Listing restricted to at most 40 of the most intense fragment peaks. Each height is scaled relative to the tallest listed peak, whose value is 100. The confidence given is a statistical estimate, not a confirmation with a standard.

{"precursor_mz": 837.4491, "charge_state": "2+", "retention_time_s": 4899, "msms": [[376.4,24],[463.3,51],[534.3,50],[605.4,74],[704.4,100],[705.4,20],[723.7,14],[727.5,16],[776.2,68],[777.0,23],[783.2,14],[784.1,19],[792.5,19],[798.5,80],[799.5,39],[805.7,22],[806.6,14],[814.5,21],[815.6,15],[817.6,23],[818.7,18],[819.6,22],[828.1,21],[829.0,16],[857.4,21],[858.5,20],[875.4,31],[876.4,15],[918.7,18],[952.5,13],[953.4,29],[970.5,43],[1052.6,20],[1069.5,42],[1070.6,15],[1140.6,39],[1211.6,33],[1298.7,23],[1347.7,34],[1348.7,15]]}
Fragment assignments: 704.4 y5, 605.4 y4, 463.3 y2, 534.3 y3, 970.5 b9, 1069.5 b10, 1140.6 b11, 1347.7 y11, 1211.6 b12, 953.4 b9-NH3, 376.4 y1, 1298.7 b13, 817.6 y6, 857.4 b8, 1052.6 b10-NH3, 705.4 y5 isotope, 1348.7 y11 isotope, 1070.6 b10 isotope, 952.5 b9-H2O
Proposed peptides:
#1 NLVNDDDAIVAASK(tmt) [0.99]
Precursor error: +0.1 ppm
Matched intensity: 56%
Protein's organism: Homo sapiens
Precursor neutral mass: 1672.884 Da

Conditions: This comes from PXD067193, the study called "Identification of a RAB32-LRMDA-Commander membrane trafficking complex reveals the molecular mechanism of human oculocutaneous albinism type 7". Sample from Homo sapiens. Recorded for this sample: material: GFP-trap pulldown from cultured cells; treatment: GFP-trap pull-down; method: TMT 10plex, high-pH fractionated, SPS-MS3, Proteome Discoverer result file. Peptides were produced with trypsin as the protease. The technique used to fragment the peptides was CID. The fragment scans are low resolution (about ±0.5 m/z).